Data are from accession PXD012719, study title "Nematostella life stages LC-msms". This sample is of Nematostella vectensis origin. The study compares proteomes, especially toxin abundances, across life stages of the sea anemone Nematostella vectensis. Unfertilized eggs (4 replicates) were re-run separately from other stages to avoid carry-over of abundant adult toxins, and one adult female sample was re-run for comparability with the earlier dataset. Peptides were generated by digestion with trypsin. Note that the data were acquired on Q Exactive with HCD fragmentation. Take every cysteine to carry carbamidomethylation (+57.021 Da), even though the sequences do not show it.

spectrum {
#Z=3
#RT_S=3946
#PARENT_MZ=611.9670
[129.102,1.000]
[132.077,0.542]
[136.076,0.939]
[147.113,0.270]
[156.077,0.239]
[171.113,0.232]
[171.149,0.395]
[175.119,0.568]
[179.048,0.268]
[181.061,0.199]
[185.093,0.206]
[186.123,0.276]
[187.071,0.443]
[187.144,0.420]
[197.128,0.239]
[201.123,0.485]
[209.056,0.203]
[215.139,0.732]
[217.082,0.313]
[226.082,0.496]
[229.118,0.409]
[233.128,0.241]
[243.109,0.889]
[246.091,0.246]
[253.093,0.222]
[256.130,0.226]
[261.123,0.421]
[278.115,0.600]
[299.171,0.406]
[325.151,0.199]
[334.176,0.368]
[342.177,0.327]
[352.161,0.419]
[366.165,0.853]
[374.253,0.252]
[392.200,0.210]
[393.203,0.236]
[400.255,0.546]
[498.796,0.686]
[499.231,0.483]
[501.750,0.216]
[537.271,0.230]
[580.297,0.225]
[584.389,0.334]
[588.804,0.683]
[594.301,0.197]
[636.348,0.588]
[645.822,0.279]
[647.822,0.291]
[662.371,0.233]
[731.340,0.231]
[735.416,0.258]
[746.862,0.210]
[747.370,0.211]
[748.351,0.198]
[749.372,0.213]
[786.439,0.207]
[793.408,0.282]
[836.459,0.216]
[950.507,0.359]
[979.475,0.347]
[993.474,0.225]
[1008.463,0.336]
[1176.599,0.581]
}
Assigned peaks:
175.119 y1
374.253 y3
636.348 y5
735.416 y6
836.459 y7
950.507 y8
1176.599 y10
588.804 y10^2
645.822 y11^2
746.862 y13^2
243.109 b2
342.177 b3
580.297 y10-17^2
226.082 b2-17
325.151 b3-17
299.171 QVA internal
747.370 y13^2 iso1
Candidates, best first:
1) NQVAMNPENTVFDAKR (prob. 99%)
Monoisotopic mass: 1832.8839 Da
Share of listed intensity explained: 28%
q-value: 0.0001
Protein match: Uncharacterized protein (NEMVEDRAFT_v1g189485, A7SG65)
Residues: 57-72
Observed mass: 1832.879 Da
Residues the ladder does not order: N1-Q2, A4-M5, P7-E8, F12-D13, A14-K15